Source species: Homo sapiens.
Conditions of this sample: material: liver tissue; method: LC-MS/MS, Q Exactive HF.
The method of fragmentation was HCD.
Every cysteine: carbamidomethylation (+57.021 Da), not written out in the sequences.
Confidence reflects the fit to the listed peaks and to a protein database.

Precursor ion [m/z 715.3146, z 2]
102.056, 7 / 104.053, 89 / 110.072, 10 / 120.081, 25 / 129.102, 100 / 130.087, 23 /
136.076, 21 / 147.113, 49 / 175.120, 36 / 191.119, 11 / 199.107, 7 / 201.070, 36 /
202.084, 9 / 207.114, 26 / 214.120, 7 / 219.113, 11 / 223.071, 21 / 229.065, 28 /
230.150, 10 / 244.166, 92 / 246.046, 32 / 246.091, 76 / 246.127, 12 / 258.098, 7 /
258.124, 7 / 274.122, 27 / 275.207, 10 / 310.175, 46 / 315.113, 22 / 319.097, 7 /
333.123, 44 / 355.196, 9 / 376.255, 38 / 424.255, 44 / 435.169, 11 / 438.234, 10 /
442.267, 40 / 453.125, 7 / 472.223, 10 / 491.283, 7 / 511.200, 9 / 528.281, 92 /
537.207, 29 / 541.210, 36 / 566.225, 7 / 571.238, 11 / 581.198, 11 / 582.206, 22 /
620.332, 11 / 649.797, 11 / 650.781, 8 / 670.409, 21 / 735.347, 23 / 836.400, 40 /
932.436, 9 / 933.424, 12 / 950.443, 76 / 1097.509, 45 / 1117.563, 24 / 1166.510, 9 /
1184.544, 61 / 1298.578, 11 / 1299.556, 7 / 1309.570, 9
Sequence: MNSFNTDEDTKK
Chance of being right: 99%
PTMs: none | Chemical formula: C58H92N16O24S | Share of listed intensity explained: 50% | Bonds covered: 11 of 11 | Source protein: UTP--glucose-1-phosphate uridylyltransferase (UGP2, Q16851) | Observed mass: 1428.615 Da
Assignments:
129.102 y(1)-H2O
104.053 imm. M
950.443 y(8)
246.091 b(2)
1184.544 y(10)
147.113 y(1)
1097.509 y(9)
333.123 b(3)
836.400 y(7)
376.255 y(3)
229.065 b(2)-NH3
120.081 imm. F
735.347 y(6)
130.087 y(1)-NH3
315.113 b(3)-H2O
933.424 y(8)-NH3
620.332 y(5)
1298.578 y(11)
649.797 y(11)++
275.207 y(2)
230.150 TK internal
202.084 NS internal
932.436 y(8)-H2O
491.283 y(4)
102.056 imm. E